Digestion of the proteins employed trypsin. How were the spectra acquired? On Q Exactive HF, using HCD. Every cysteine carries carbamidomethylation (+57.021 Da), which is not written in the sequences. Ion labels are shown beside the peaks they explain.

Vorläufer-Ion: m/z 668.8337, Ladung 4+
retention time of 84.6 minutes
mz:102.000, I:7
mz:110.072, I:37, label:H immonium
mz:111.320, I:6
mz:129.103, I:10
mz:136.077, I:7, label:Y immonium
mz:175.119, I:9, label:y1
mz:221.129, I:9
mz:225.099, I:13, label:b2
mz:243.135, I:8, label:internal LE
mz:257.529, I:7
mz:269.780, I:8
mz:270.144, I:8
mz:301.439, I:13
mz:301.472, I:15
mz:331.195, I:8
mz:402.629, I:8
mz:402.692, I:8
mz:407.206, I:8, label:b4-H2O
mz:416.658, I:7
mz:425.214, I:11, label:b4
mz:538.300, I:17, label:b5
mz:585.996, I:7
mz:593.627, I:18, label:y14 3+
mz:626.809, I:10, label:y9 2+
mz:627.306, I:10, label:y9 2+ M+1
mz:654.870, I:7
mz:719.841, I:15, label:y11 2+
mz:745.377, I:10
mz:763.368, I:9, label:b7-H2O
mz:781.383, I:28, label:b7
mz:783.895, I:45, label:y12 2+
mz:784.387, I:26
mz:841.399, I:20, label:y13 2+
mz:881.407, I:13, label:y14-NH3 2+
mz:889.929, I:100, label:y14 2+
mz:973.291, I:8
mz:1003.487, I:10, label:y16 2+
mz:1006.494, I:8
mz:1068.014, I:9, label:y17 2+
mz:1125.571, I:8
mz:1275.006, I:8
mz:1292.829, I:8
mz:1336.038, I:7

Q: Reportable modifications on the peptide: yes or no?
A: No.

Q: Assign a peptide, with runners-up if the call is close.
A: HSTVLENLPDKADRDQYELLCR - secure

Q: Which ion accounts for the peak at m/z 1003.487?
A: It is y16 2+ at m/z 1003.487: the last 16 residues (NLPDKADRDQYELLCR), charge 2+.

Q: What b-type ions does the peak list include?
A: b2, b4, b5 and b7.

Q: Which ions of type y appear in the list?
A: y1, y9, y11, y12, y13, y14, y16 and y17.